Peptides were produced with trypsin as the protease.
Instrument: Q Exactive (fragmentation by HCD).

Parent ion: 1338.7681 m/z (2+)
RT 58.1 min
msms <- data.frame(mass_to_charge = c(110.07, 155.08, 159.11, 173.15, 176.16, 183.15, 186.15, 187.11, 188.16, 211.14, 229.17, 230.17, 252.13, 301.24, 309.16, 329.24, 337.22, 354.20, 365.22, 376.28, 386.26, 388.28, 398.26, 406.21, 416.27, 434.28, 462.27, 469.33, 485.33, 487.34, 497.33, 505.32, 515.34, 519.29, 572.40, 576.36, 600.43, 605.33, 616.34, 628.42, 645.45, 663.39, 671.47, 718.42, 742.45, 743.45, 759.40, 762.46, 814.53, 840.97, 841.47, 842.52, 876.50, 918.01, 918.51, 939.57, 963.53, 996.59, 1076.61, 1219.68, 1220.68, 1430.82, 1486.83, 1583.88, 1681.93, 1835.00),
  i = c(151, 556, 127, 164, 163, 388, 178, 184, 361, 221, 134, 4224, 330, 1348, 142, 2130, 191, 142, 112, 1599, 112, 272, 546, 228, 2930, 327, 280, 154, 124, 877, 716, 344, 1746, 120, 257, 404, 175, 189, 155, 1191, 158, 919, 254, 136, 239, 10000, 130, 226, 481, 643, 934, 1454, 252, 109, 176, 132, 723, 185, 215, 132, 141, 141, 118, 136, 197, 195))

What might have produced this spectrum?
(+229.16)-VSVLDVPGPPGPIE(+14.02)ISNVSAEK(+229.16) (prob. 0.90)

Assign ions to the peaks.
b5 = 743.45, tag ion = 230.17, b2 = 416.27, b1 = 329.24, b3 = 515.34, y1 = 376.28, b6 = 842.52, a1 = 301.24, b4 = 628.42, y14++ isotope = 841.47, y4 = 663.39, a3 = 487.34, y7 = 963.53, b3-H2O = 497.33, y14++ = 840.97, internal-PG = 155.08, b2-H2O = 398.26, a6 = 814.53, y3 = 576.36, internal-PI-CO = 183.15, y2 = 505.32, internal-PGP = 252.13, internal-PPGPI = 462.27, a2 = 388.28, y6 = 876.50, internal-PGPPG = 406.21, y5 = 762.46, internal-PI = 211.14, y8 = 1076.61, internal-PPGPIE(+14.02) = 605.33, b8 = 996.59, internal-SV = 187.11, y16++ isotope = 918.51, a4 = 600.43, internal-GPPG = 309.16, internal-PIE(+14.02) = 354.20, y9 isotope = 1220.68, y13 = 1583.88, b7 = 939.57, y9 = 1219.68, internal-SV-CO = 159.11, y12 = 1486.83, internal-PGPI = 365.22, y16++ = 918.01

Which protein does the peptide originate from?
Titin (Ttn, A2ASS6), residues 22256 to 22277.

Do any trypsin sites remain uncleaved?
Count: 0.